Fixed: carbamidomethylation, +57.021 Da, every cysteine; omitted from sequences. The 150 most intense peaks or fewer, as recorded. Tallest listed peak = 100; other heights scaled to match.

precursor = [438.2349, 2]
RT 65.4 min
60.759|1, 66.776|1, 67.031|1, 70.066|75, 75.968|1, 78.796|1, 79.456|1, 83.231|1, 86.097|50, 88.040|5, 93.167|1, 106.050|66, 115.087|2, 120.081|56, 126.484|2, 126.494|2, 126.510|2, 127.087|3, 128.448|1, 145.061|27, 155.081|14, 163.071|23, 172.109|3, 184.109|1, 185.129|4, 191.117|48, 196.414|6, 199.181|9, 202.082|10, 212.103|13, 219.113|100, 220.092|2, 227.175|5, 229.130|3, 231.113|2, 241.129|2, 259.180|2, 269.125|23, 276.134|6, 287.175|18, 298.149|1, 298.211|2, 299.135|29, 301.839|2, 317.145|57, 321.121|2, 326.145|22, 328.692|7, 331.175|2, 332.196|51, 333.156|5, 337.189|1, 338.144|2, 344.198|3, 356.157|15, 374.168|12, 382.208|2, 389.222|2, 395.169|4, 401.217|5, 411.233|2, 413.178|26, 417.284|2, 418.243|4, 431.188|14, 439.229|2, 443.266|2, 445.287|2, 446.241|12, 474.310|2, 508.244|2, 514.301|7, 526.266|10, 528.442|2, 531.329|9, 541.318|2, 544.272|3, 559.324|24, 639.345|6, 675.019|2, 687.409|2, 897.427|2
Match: FALLGGPGGS, 0.99
Modifications: none
Molecular formula: C40H62N10O12
Calculated mass: 874.4549 Da
Precursor mass error: +0.4 ppm
Bonds covered: 8 of 9
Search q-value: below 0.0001
Order not fixed by the main ion series: F1-A2
Peaks accounted for:
219.113  b2
70.066  P immonium
106.050  y1
317.145  y4
120.081  F immonium
332.196  b3
86.097  L/I immonium
191.117  a2
299.135  y4-H2O
145.061  y2-H2O
413.178  y6-H2O
559.324  b6
163.071  y2
269.125  internal-GGPG
356.157  y5-H2O
431.188  y6
155.081  internal-GP
212.103  internal-GGP
374.168  y5
202.082  y3-H2O
526.266  y7-H2O
199.181  internal-LL-CO
531.329  a6
639.345  y8-H2O
88.040  y1-H2O
227.175  internal-LL
185.129  internal-AL
127.087  internal-GP-CO
544.272  y7
541.318  b6-H2O
220.092  y3
298.211  internal-ALL

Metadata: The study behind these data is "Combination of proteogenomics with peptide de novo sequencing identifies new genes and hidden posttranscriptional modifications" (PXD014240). Organism(s): Sordaria macrospora. The sample: strain: R19027 (wild type); genotype: wild type; genome: PRJNA391581; material: mycelium; time: 7 days; medium: BMM liquid medium; method: trypsin digestion, pH 8. Cleaved with trypsin.